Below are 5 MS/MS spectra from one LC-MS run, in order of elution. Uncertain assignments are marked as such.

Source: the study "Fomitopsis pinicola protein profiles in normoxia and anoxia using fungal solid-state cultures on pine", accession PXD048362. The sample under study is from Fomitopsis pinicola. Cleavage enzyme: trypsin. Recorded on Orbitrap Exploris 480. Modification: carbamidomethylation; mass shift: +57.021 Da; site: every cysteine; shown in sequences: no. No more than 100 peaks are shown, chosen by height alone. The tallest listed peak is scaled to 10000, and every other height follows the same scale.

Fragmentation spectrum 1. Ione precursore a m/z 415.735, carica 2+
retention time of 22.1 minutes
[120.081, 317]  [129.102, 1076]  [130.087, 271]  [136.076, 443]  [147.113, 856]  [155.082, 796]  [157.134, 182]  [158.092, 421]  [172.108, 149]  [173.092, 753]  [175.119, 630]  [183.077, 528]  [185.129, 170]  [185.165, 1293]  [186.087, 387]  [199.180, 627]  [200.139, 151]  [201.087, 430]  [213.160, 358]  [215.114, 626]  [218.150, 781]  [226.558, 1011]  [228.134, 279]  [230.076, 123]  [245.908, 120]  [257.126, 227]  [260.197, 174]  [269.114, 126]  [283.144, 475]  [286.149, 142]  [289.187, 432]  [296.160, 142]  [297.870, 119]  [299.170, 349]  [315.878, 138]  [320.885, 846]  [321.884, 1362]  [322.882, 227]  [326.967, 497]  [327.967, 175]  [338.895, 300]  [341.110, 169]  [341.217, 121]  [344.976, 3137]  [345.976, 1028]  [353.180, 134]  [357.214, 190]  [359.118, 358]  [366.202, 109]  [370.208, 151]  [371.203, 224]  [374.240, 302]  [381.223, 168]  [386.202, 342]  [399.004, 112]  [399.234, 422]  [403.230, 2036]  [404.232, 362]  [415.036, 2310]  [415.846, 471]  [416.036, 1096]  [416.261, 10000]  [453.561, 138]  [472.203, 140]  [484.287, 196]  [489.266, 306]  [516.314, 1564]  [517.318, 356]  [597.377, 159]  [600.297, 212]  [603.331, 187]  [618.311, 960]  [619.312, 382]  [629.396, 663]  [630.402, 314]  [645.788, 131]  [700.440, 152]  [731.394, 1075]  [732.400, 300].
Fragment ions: 147.11 = y1 +K, 260.20 = y2 +L, 374.24 = y3 +N, 489.27 = y4 +D, 618.31 = y5 +E, 731.39 = y6 +L, 366.20 = y6²⁺, 213.16 = b2 +VL, 129.10 = y1-H2O, 130.09 = y1-NH3, 357.21 = y3-NH3, 600.30 = y5-H2O, 185.17 = a2, 619.31 = y5 M+1, 732.40 = y6 M+1
Interpretation: VLEDNLK
Conf.: 99%
Intensity explained: 16% | Residues whose order the peaks leave open: none
Probable second peptide in the scan: EALINAAK (2+, m/z 415.24): 201.09 = b2, 218.15 = y2, 289.19 = y3, 403.23 = y4, 516.31 = y5, 629.40 = y6, 700.44 = y7

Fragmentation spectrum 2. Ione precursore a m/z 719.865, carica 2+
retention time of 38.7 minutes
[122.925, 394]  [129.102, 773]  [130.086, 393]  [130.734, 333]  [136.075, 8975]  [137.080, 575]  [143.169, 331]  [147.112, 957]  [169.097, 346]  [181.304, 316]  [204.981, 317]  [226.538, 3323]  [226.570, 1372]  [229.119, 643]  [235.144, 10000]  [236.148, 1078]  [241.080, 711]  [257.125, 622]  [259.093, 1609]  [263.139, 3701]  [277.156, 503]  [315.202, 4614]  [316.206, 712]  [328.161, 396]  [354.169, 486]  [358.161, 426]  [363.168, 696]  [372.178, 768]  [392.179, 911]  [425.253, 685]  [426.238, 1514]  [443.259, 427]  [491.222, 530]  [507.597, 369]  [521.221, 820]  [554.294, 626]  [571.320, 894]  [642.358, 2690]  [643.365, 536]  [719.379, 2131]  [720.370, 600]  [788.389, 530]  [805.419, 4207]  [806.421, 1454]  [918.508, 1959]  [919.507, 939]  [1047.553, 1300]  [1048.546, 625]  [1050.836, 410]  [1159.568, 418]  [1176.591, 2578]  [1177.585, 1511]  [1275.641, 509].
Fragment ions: 147.11 = y1 +K, 315.20 = y3 +PA, 443.26 = y4 +Q, 571.32 = y5 +Q, 642.36 = y6 +A, 805.42 = y7 +Y, 918.51 = y8 +L, 1047.55 = y9 +E, 1176.59 = y10 +E, 1275.64 = y11 +V, 263.14 = b2 +YV, 392.18 = b3 +E, 521.22 = b4 +E, 129.10 = y1-H2O, 130.09 = y1-NH3, 425.25 = y4-H2O, 426.24 = y4-NH3, 554.29 = y5-NH3, 788.39 = y7-NH3, 1159.57 = y10-NH3, 235.14 = a2, 169.10 = int PA, 229.12 = int VE, 241.08 = int EE-H2O, 257.13 = int QQ, 259.09 = int EE, 277.16 = int LY, 328.16 = int AQQ, 358.16 = int VEE, 363.17 = int YAQ, 372.18 = int EEL, 491.22 = int YAQQ, 136.08 = Y immonium, 137.08 = Y immonium M+1, 236.15 = a2 M+1, 316.21 = y3 M+1, 643.37 = y6 M+1, 806.42 = y7 M+1, 919.51 = y8 M+1, 1177.59 = y10 M+1
Interpretation: YVEELYAQQPAK
Conf.: 99%
Intensity explained: 85% | Residues whose order the peaks leave open: P10-A11

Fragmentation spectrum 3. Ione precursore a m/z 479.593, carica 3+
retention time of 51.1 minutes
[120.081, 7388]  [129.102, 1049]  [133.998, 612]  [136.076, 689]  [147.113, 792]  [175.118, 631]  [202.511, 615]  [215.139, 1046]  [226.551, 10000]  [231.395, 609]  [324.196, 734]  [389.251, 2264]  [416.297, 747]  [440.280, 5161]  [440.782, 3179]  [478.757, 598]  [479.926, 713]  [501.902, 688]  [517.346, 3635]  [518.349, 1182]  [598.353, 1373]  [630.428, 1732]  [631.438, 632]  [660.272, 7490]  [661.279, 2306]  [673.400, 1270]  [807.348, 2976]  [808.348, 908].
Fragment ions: 147.11 = y1 +K, 416.30 = y3 +LR, 517.35 = y4 +T, 630.43 = y5 +L, 389.25 = y6²⁺ +F, 660.27 = b5, 807.35 = b6 +F, 129.10 = y1-H2O, 215.14 = int LT, 120.08 = F immonium, 518.35 = y4 M+1, 661.28 = b5 M+1, 808.35 = b6 M+1
Interpretation: RWDSDFLTLRK
Conf.: 99%
Intensity explained: 55% | Residues whose order the peaks leave open: R1-D5, L9-R10

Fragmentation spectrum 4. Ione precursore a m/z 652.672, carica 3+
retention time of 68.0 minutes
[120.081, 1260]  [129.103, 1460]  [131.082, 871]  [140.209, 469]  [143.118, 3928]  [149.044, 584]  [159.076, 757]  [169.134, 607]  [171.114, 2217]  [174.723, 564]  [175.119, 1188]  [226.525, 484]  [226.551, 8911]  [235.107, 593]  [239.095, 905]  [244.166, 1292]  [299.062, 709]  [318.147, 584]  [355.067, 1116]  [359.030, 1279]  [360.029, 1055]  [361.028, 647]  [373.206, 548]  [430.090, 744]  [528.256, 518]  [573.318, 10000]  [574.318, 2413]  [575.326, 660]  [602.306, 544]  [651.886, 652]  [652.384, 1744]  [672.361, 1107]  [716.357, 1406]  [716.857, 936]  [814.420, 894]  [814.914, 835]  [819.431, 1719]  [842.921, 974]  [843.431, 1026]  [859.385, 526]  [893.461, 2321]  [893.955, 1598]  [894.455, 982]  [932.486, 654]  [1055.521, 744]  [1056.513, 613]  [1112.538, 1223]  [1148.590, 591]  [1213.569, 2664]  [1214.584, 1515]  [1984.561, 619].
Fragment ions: 175.12 = y1 +R, 573.32 = y5, 932.49 = y8 +FPD, 602.31 = y10²⁺ +RD, 716.36 = y12²⁺ +ID, 814.42 = y14²⁺ +PV, 842.92 = y15²⁺ +G, 893.46 = y16²⁺ +T, 171.11 = b2 +AV, 143.12 = a2, 244.17 = a3, 131.08 = int TG-CO, 159.08 = int TG, 120.08 = F immonium, 574.32 = y5 M+1, 575.33 = y5 M+2, 716.86 = y12²⁺ M+1
Interpretation: AVTGPVIDRDFPDPGLMR
Conf.: 90%
Intensity explained: 45% | Residues whose order the peaks leave open: A1-V2, P5-V6, I7-D8, R9-D10, F11-D13, P14-M17

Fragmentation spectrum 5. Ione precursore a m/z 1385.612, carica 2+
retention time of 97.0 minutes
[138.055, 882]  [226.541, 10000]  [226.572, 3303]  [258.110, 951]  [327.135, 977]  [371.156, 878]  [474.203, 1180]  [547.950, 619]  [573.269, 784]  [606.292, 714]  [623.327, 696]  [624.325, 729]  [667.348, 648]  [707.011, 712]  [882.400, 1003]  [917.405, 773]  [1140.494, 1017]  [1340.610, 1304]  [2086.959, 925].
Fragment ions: 327.14 = b2 +YY, 474.20 = b3 +F, 573.27 = b4 +V
Interpretation: YYFVYDAGSSQVGFATTQYTDATTN
Conf.: 60%
Other candidates: another sequence or form - 40%